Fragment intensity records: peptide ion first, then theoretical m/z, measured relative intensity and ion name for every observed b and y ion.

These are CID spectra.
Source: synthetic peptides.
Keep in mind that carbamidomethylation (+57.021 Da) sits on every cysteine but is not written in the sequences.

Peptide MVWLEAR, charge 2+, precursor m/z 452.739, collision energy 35
231.116	29	b2
246.156	5	y2
337.685	12	y5(2+)
375.199	12	y3
417.195	10	b3
488.283	15	y4
530.280	6	b4
659.322	3	b5
674.362	100	y5
773.430	5	y6

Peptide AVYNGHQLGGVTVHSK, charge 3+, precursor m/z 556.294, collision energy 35
171.113	3	b2
234.145	1	y2
286.164	1	y5(2+)
334.176	1	b3
335.698	2	y6(2+)
364.208	2	y7(2+)
371.204	2	y3
392.719	3	y8(2+)
442.225	2	b8(2+)
448.219	1	b4
449.261	2	y9(2+)
470.272	4	y4
470.735	3	b9(2+)
499.246	37	b10(2+)
513.291	3	y10(2+)
548.780	2	b11(2+)
571.320	11	y5
581.820	2	y11(2+)
599.304	1	b12(2+)
610.331	7	y12(2+)
667.352	20	y13(2+)
670.388	2	y6
717.368	4	b14(2+)
727.410	4	y7
748.884	100	y14(2+)
760.884	1	b15(2+)
770.358	3	b7
784.431	8	y8
798.418	2	y15(2+)
883.442	1	b8
897.515	1	y9
997.485	2	b10

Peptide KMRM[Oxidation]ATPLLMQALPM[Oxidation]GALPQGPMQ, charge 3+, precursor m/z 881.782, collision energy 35
375.170	3	y3
432.191	8	y4
473.254	3	b8(2+)
529.796	10	b9(2+)
560.250	1	y5
563.279	2	b4
595.316	15	b10(2+)
634.316	2	b5
657.302	46	y6
659.346	14	b11(2+)
694.864	20	b12(2+)
735.364	8	b6
751.406	76	b13(2+)
770.387	7	y7
799.933	3	b14(2+)
832.417	3	b7
841.424	4	y8
873.450	5	b15(2+)
901.961	2	b16(2+)
937.480	14	b17(2+)
945.501	3	b8
994.022	100	b18(2+)
1042.548	6	b19(2+)
1045.480	2	y10
1058.585	2	b9
1106.577	39	b20(2+)
1135.088	36	b21(2+)
1142.533	32	y11
1183.614	2	b22(2+)
1189.625	1	b10
1192.601	3	y22(2+)
1249.135	31	b23(2+)
1255.617	4	y12
1326.654	2	y13
1454.713	3	y14
1585.754	2	y15

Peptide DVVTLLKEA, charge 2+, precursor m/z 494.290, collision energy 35
215.103	52	b2
219.098	35	y2
314.171	41	b3
347.193	51	y3
385.245	9	b7(2+)
387.242	27	y7(2+)
415.219	21	b4
436.776	10	y8(2+)
449.766	47	b8(2+)
460.277	70	y4
528.303	34	b5
573.361	26	y5
641.387	100	b6
674.408	92	y6
769.482	58	b7
773.477	75	y7
898.524	50	b8

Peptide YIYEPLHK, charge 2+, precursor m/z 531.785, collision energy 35
277.155	18	b2
393.711	6	y6(2+)
440.218	3	b3
450.253	2	y7(2+)
494.309	12	y4
569.261	3	b4
623.351	8	y5
779.397	1	b6
786.414	100	y6
899.499	2	y7
916.456	5	b7

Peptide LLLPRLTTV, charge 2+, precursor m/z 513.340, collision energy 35
219.134	5	y2
227.175	45	b2
295.187	8	y5(2+)
297.210	1	b5(2+)
320.182	1	y3
340.259	26	b3
343.713	3	y6(2+)
400.255	44	y7(2+)
404.276	2	b7(2+)
433.266	2	y4
437.312	4	b4
454.800	18	b8(2+)
456.797	5	y8(2+)
589.367	1	y5
593.413	2	b5
686.420	100	y6
706.497	3	b6
799.504	66	y7
807.545	12	b7
908.593	6	b8
912.588	2	y8